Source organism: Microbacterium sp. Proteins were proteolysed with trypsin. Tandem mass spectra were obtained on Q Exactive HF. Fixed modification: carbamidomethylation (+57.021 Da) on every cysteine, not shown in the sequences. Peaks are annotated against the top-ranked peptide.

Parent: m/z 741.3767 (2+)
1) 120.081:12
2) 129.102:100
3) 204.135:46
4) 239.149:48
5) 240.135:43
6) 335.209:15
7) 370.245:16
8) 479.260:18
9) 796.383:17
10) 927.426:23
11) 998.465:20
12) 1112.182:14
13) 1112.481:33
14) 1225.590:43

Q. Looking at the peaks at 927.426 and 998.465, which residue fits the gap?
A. The gap comes to 71.039. The residue that fits is alanine (A), residue mass 71.037.

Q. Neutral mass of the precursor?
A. A neutral mass of 1480.739 Da follows from (m/z − 1.00728) × 2.

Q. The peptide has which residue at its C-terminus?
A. The residue is lysine (K).

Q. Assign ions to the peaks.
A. 204.14 is y2 +GK; 479.26 is y4 +FQ; 796.38 is y7 +STE; 927.43 is y8 +M; 998.47 is y9 +A; 1225.59 is y11 +LN; 370.25 is b3 +QKL; 129.10 is y1-H2O; 239.15 is b2-H2O; 240.14 is b2-NH3; 120.08 is imm F

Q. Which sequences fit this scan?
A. QKLNAMSTEFQGK (99%)

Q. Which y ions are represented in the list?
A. y2, y4, y7, y8, y9 and y11.

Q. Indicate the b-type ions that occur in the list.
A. b3.

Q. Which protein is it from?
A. Amidophosphoribosyltransferase (purF, A0A2T7WNH4, Microbacterium testaceum), residues 356 to 368 (other genes whose proteins hold it: 1).

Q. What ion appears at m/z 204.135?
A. The identity of the m/z 204.135 peak is y2: the last 2 residues (GK), charge 1+.